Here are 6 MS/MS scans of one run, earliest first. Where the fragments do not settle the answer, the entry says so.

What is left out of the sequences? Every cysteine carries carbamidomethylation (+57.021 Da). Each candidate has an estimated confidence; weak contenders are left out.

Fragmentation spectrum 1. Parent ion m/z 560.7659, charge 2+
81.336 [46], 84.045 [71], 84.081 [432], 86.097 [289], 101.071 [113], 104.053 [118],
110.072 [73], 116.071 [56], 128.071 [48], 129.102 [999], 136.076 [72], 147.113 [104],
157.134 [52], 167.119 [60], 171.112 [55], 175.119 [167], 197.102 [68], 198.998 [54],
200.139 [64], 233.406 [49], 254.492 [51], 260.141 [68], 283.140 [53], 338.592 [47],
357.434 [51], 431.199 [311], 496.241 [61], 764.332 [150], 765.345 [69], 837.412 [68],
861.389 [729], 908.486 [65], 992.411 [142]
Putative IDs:
* KMPGQMGSER	probable
Cleavages seen: 4 of 9
Annotated peaks:
81.336 [46] (unassigned), 84.045 [71] (E-H2O immonium), 84.081 [432] (K-NH3 immonium), 86.097 [289] (unassigned), 101.071 [113] (Q immonium), 104.053 [118] (M immonium),
110.072 [73] (unassigned), 116.071 [56] (unassigned), 128.071 [48] (unassigned), 129.102 [999] (unassigned), 136.076 [72] (unassigned), 147.113 [104] (unassigned),
157.134 [52] (unassigned), 167.119 [60] (unassigned), 171.112 [55] (unassigned), 175.119 [167] (y1+), 197.102 [68] (unassigned), 198.998 [54] (unassigned),
200.139 [64] (unassigned), 233.406 [49] (unassigned), 254.492 [51] (unassigned), 260.141 [68] (b2+), 283.140 [53] (internal PGQ), 338.592 [47] (unassigned),
357.434 [51] (unassigned), 431.199 [311] (y8++), 496.241 [61] (unassigned), 764.332 [150] (y7+), 765.345 [69] (unassigned), 837.412 [68] (unassigned),
861.389 [729] (y8+), 908.486 [65] (unassigned), 992.411 [142] (y9+)

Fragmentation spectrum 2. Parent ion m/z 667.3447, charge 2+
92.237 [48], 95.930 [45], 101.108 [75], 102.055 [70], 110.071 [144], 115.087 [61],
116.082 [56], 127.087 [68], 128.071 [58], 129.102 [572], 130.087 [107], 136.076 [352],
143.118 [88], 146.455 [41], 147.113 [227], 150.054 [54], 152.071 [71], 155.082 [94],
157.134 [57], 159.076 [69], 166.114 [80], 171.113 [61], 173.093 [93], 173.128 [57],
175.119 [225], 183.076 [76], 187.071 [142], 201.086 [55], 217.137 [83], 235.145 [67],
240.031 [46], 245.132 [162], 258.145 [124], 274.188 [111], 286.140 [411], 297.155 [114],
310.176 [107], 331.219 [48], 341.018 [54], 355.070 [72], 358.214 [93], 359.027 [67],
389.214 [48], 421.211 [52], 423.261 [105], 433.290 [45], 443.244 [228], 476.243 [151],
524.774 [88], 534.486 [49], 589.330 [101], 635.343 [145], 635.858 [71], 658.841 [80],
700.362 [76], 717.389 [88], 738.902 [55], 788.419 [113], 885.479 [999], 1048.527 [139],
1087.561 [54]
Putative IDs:
* ADVYPAQLSGGQK	secure
Cleavages seen: 9 of 12
Annotated peaks:
92.237 [48] (unassigned), 95.930 [45] (unassigned), 101.108 [75] (K immonium), 102.055 [70] (unassigned), 110.071 [144] (unassigned), 115.087 [61] (unassigned),
116.082 [56] (unassigned), 127.087 [68] (unassigned), 128.071 [58] (unassigned), 129.102 [572] (y1-H2O+), 130.087 [107] (y1-NH3+), 136.076 [352] (Y immonium),
143.118 [88] (unassigned), 146.455 [41] (unassigned), 147.113 [227] (y1+), 150.054 [54] (unassigned), 152.071 [71] (unassigned), 155.082 [94] (unassigned),
157.134 [57] (unassigned), 159.076 [69] (a2+), 166.114 [80] (unassigned), 171.113 [61] (unassigned), 173.093 [93] (unassigned), 173.128 [57] (unassigned),
175.119 [225] (unassigned), 183.076 [76] (unassigned), 187.071 [142] (b2+), 201.086 [55] (unassigned), 217.137 [83] (unassigned), 235.145 [67] (unassigned),
240.031 [46] (unassigned), 245.132 [162] (unassigned), 258.145 [124] (a3+), 274.188 [111] (unassigned), 286.140 [411] (b3+), 297.155 [114] (internal PAQ),
310.176 [107] (unassigned), 331.219 [48] (unassigned), 341.018 [54] (unassigned), 355.070 [72] (unassigned), 358.214 [93] (unassigned), 359.027 [67] (unassigned),
389.214 [48] (y4+), 421.211 [52] (unassigned), 423.261 [105] (unassigned), 433.290 [45] (unassigned), 443.244 [228] (y9++), 476.243 [151] (y5+),
524.774 [88] (y10++), 534.486 [49] (unassigned), 589.330 [101] (y6+), 635.343 [145] (unassigned), 635.858 [71] (unassigned), 658.841 [80] (unassigned),
700.362 [76] (y7-NH3+), 717.389 [88] (y7+), 738.902 [55] (unassigned), 788.419 [113] (y8+), 885.479 [999] (y9+), 1048.527 [139] (unassigned),
1087.561 [54] (unassigned)

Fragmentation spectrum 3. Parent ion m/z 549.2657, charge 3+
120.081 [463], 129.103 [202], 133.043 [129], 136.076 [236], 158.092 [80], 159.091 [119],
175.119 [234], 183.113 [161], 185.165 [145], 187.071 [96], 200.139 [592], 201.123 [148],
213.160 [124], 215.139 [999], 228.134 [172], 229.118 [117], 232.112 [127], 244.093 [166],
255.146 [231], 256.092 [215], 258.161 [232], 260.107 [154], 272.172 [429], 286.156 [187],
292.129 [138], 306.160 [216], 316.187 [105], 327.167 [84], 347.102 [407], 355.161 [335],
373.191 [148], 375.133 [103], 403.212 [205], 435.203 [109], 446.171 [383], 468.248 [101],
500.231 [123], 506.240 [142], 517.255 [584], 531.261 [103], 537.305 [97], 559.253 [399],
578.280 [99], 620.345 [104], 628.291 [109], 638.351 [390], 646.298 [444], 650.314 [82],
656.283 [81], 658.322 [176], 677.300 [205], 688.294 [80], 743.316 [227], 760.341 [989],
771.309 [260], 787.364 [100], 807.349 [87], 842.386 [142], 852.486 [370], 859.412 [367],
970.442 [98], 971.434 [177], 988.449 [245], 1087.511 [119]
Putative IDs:
* ADCVIVEVNENMPR	probable
Cleavages seen: 12 of 13
Annotated peaks:
120.081 [463] (unassigned), 129.103 [202] (unassigned), 133.043 [129] (C(cam) immonium), 136.076 [236] (unassigned), 158.092 [80] (y1-NH3+), 159.091 [119] (unassigned),
175.119 [234] (y1+), 183.113 [161] (unassigned), 185.165 [145] (internal VI-CO), 187.071 [96] (b2+), 200.139 [592] (unassigned), 201.123 [148] (internal VE-CO),
213.160 [124] (internal VI), 215.139 [999] (unassigned), 228.134 [172] (unassigned), 229.118 [117] (internal VE), 232.112 [127] (internal CV-CO), 244.093 [166] (internal NE),
255.146 [231] (y2-NH3+), 256.092 [215] (unassigned), 258.161 [232] (unassigned), 260.107 [154] (internal CV), 272.172 [429] (y2+), 286.156 [187] (unassigned),
292.129 [138] (unassigned), 306.160 [216] (unassigned), 316.187 [105] (unassigned), 327.167 [84] (unassigned), 347.102 [407] (b3+), 355.161 [335] (unassigned),
373.191 [148] (internal CVI), 375.133 [103] (internal DCV), 403.212 [205] (y3+), 435.203 [109] (unassigned), 446.171 [383] (b4+), 468.248 [101] (unassigned),
500.231 [123] (y4-NH3+), 506.240 [142] (unassigned), 517.255 [584] (y4+), 531.261 [103] (a5+), 537.305 [97] (unassigned), 559.253 [399] (b5+),
578.280 [99] (unassigned), 620.345 [104] (unassigned), 628.291 [109] (y5-H2O+), 638.351 [390] (unassigned), 646.298 [444] (y5+), 650.314 [82] (unassigned),
656.283 [81] (unassigned), 658.322 [176] (b6+), 677.300 [205] (unassigned), 688.294 [80] (unassigned), 743.316 [227] (y6-NH3+), 760.341 [989] (y6+),
771.309 [260] (unassigned), 787.364 [100] (b7+), 807.349 [87] (unassigned), 842.386 [142] (y7-NH3+), 852.486 [370] (unassigned), 859.412 [367] (y7+),
970.442 [98] (y8-H2O+), 971.434 [177] (y8-NH3+), 988.449 [245] (y8+), 1087.511 [119] (y9+)

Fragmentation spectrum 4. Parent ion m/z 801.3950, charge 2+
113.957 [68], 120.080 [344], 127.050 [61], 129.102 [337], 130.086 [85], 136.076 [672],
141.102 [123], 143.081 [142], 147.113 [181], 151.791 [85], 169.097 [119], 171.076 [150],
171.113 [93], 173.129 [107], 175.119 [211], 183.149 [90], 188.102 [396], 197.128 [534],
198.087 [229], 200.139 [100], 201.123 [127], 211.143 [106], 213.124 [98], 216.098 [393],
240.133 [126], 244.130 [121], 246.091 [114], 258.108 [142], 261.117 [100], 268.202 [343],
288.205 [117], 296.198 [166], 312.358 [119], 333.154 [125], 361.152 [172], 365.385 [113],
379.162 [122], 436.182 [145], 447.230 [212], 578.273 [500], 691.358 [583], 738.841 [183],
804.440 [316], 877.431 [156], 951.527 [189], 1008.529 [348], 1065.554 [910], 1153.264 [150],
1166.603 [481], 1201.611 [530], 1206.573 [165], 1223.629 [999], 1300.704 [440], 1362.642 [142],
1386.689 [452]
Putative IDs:
* NTYGTGGFLLMNTGR	secure
Cleavages seen: 10 of 14
Annotated peaks:
113.957 [68] (unassigned), 120.080 [344] (F immonium), 127.050 [61] (unassigned), 129.102 [337] (unassigned), 130.086 [85] (unassigned), 136.076 [672] (Y immonium),
141.102 [123] (unassigned), 143.081 [142] (unassigned), 147.113 [181] (unassigned), 151.791 [85] (unassigned), 169.097 [119] (unassigned), 171.076 [150] (unassigned),
171.113 [93] (unassigned), 173.129 [107] (unassigned), 175.119 [211] (y1+), 183.149 [90] (unassigned), 188.102 [396] (a2+), 197.128 [534] (unassigned),
198.087 [229] (b2-H2O+), 200.139 [100] (unassigned), 201.123 [127] (unassigned), 211.143 [106] (unassigned), 213.124 [98] (unassigned), 216.098 [393] (b2+),
240.133 [126] (unassigned), 244.130 [121] (unassigned), 246.091 [114] (internal MN), 258.108 [142] (unassigned), 261.117 [100] (unassigned), 268.202 [343] (unassigned),
288.205 [117] (unassigned), 296.198 [166] (unassigned), 312.358 [119] (unassigned), 333.154 [125] (unassigned), 361.152 [172] (b3-H2O+), 365.385 [113] (unassigned),
379.162 [122] (b3+), 436.182 [145] (b4+), 447.230 [212] (y4+), 578.273 [500] (y5+), 691.358 [583] (y6+), 738.841 [183] (unassigned),
804.440 [316] (y7+), 877.431 [156] (unassigned), 951.527 [189] (unassigned), 1008.529 [348] (y9+), 1065.554 [910] (y10+), 1153.264 [150] (unassigned),
1166.603 [481] (y11+), 1201.611 [530] (unassigned), 1206.573 [165] (unassigned), 1223.629 [999] (y12+), 1300.704 [440] (unassigned), 1362.642 [142] (unassigned),
1386.689 [452] (y13+)

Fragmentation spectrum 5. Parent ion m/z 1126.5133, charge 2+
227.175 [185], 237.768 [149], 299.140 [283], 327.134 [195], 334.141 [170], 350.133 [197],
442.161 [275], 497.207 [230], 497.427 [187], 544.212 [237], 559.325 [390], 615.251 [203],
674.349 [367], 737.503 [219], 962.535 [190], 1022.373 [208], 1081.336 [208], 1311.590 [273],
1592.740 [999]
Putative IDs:
* MAEQAAENYGYHVNDKFHK	uncertain
Annotated peaks:
227.175 [185] (unassigned), 237.768 [149] (unassigned), 299.140 [283] (unassigned), 327.134 [195] (unassigned), 334.141 [170] (unassigned), 350.133 [197] (unassigned),
442.161 [275] (unassigned), 497.207 [230] (unassigned), 497.427 [187] (unassigned), 544.212 [237] (unassigned), 559.325 [390] (y4+), 615.251 [203] (unassigned),
674.349 [367] (y5+), 737.503 [219] (unassigned), 962.535 [190] (unassigned), 1022.373 [208] (unassigned), 1081.336 [208] (unassigned), 1311.590 [273] (unassigned),
1592.740 [999] (unassigned)

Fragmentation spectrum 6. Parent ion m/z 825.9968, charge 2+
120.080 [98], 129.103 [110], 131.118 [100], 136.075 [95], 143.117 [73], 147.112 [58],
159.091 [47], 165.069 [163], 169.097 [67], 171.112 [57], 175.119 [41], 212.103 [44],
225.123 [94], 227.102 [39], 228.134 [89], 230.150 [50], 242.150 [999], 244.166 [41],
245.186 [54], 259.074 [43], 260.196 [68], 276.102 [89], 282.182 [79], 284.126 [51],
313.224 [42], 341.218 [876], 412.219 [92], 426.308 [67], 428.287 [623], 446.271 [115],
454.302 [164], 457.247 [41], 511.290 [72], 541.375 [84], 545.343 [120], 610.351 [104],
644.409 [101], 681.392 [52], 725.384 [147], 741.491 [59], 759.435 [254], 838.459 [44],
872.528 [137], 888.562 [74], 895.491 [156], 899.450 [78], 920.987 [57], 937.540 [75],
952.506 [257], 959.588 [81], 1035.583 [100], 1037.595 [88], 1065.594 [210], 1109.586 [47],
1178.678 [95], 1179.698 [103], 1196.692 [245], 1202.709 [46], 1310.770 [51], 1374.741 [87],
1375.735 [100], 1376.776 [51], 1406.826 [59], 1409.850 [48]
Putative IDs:
* AK[Acetyl]VELKQPIVNEIK	uncertain
* IQVIPADKVVDVAGLL with an M+1 precursor	outside chance
Annotated peaks, assuming the first:
120.080 [98] (unassigned), 129.103 [110] (y1-H2O+), 131.118 [100] (unassigned), 136.075 [95] (unassigned), 143.117 [73] (K(ac) immonium), 147.112 [58] (y1+),
159.091 [47] (unassigned), 165.069 [163] (unassigned), 169.097 [67] (unassigned), 171.112 [57] (unassigned), 175.119 [41] (unassigned), 212.103 [44] (unassigned),
225.123 [94] (b2-NH3+), 227.102 [39] (unassigned), 228.134 [89] (unassigned), 230.150 [50] (unassigned), 242.150 [999] (b2+), 244.166 [41] (unassigned),
245.186 [54] (unassigned), 259.074 [43] (unassigned), 260.196 [68] (y2+), 276.102 [89] (unassigned), 282.182 [79] (unassigned), 284.126 [51] (unassigned),
313.224 [42] (a3+), 341.218 [876] (b3+), 412.219 [92] (unassigned), 426.308 [67] (unassigned), 428.287 [623] (unassigned), 446.271 [115] (unassigned),
454.302 [164] (unassigned), 457.247 [41] (unassigned), 511.290 [72] (unassigned), 541.375 [84] (unassigned), 545.343 [120] (unassigned), 610.351 [104] (unassigned),
644.409 [101] (unassigned), 681.392 [52] (unassigned), 725.384 [147] (unassigned), 741.491 [59] (unassigned), 759.435 [254] (unassigned), 838.459 [44] (unassigned),
872.528 [137] (unassigned), 888.562 [74] (unassigned), 895.491 [156] (unassigned), 899.450 [78] (unassigned), 920.987 [57] (unassigned), 937.540 [75] (unassigned),
952.506 [257] (unassigned), 959.588 [81] (unassigned), 1035.583 [100] (unassigned), 1037.595 [88] (unassigned), 1065.594 [210] (unassigned), 1109.586 [47] (unassigned),
1178.678 [95] (unassigned), 1179.698 [103] (unassigned), 1196.692 [245] (unassigned), 1202.709 [46] (unassigned), 1310.770 [51] (y11+), 1374.741 [87] (unassigned),
1375.735 [100] (unassigned), 1376.776 [51] (unassigned), 1406.826 [59] (unassigned), 1409.850 [48] (y12+)

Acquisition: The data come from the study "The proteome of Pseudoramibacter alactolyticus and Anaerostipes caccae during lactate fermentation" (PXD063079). Species in the dataset: Anaerostipes caccae and Pseudoramibacter alactolyticus. Sample conditions: material: cells; time: mid-exponential phase. Protease used: trypsin. Data were collected with HCD fragmentation on Q Exactive.